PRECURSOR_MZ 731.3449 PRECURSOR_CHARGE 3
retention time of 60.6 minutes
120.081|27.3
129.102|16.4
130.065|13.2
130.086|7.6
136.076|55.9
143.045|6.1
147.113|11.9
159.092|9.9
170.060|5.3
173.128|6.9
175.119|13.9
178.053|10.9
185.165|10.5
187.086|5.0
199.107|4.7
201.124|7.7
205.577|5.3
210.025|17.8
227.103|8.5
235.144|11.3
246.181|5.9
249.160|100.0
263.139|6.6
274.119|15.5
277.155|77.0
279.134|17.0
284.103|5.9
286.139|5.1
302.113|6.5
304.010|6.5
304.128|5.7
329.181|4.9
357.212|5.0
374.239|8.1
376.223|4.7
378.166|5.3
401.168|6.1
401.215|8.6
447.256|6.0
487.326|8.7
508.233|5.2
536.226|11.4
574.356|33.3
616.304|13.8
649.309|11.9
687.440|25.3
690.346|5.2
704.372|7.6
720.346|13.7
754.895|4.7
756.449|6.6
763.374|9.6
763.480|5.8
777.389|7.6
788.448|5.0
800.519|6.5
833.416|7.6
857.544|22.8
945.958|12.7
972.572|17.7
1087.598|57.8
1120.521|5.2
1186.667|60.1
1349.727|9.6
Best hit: DWPESSEKIEDIFSQPER [probable, 90%]
Formula: C96H142N24O35; Calculated monoisotopic mass: 2191.0069 Da; Intensity explained: 14%; Protein match: NACHT, LRR and PYD domains-containing protein 9 (NLRP9, Q7RTR0); Protein positions: 205-222; Protein's organism: Homo sapiens; Measured neutral mass: 2191.013 Da
Assignments:
120.081 → imm(F)
274.119 → a2
175.119 → y1
616.304 → y5
945.958 → y16++
159.092 → imm(W)
763.374 → y6
401.215 → y3
302.113 → b2
284.103 → b2-H2O
1120.521 → y9

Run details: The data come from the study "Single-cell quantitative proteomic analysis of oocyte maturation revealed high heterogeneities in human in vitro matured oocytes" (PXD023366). Sample organism: Homo sapiens. Sample conditions: material: oocyte (single cell); time: metaphase II; treatment: in vitro maturation. Digestion enzyme: trypsin. The instrument was Q Exactive HF, and the fragmentation method was HCD.